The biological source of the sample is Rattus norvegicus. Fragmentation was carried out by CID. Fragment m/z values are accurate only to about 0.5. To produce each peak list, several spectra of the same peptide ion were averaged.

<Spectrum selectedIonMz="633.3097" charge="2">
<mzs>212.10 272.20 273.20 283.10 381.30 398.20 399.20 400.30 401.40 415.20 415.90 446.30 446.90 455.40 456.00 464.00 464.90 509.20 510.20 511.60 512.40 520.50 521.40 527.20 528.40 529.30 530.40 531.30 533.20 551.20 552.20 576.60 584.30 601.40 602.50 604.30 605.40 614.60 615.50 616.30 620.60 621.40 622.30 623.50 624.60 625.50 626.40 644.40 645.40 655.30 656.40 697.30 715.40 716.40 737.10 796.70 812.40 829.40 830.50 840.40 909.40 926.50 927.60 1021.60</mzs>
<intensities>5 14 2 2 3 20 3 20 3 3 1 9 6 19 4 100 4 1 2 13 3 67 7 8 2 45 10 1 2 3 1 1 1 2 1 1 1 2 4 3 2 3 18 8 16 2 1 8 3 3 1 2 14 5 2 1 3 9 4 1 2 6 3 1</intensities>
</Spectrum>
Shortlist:
  Q[Gln->pyro-Glu]DLPNADEKPR, probability 0.99
PTMs: cyclisation to pyroglutamate on Q1
Elemental formula: C53H84N16O20
Cleavages seen: 8 of 10
Source protein: Heat shock protein 105 kDa (Hsph1, Q66HA8)
Residues: 186-196
Species: Rattus norvegicus
Fragment assignments:
mz,ion
272.20,y2
400.30,y3
401.40,y3 isotope
415.20,y7++
464.00,y8++
520.50,y9++
529.30,y4
530.40,y4 isotope
551.20,b5
552.20,b5 isotope
622.30,b6
624.60,parent-H2O++
644.40,y5
645.40,y5 isotope
715.40,y6
716.40,y6 isotope
812.40,y7-NH3
829.40,y7
830.50,y7 isotope
909.40,y8-NH3
926.50,y8
927.60,y8 isotope